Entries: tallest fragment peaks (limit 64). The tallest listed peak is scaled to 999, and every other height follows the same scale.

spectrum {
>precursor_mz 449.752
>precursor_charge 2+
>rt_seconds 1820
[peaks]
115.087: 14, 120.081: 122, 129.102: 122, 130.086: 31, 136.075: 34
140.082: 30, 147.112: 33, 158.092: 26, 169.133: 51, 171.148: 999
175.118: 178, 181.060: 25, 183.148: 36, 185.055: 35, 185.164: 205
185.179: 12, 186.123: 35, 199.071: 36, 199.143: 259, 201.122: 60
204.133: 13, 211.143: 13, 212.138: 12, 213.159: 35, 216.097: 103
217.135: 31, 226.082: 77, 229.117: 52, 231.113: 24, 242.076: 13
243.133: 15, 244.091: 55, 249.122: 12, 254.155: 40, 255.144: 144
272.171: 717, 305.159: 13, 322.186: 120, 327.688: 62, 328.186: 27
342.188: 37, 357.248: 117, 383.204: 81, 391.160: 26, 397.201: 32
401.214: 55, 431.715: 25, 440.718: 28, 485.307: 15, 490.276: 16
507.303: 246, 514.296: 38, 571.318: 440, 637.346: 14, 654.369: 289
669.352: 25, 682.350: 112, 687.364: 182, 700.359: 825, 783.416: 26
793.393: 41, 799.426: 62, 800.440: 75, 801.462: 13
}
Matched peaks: 175.118 y1 | 272.171 y2 | 401.214 y3 | 514.296 y4 | 571.318 y5 | 700.359 y6 | 799.426 y7 | 199.143 b2 | 328.186 b3 | 158.092 y1-NH3 | 255.144 y2-NH3 | 383.204 y3-H2O | 682.350 y6-H2O | 171.148 a2 | 201.122 VE-CO internal | 229.117 VE internal | 243.133 LE internal
Putative peptide: VVEGLEPR
Conf.: 99%
Intensity explained: 61%
From protein: Fibronectin type 3 and ankyrin repeat domains protein 1 (FANK1, Q8TC84)
Position in protein: 71-78
Organism: Homo sapiens
Measured neutral mass: 897.489 Da
Residues the ladder does not order: none

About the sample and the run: Origin (species): Homo sapiens. Fragmentation technique: HCD.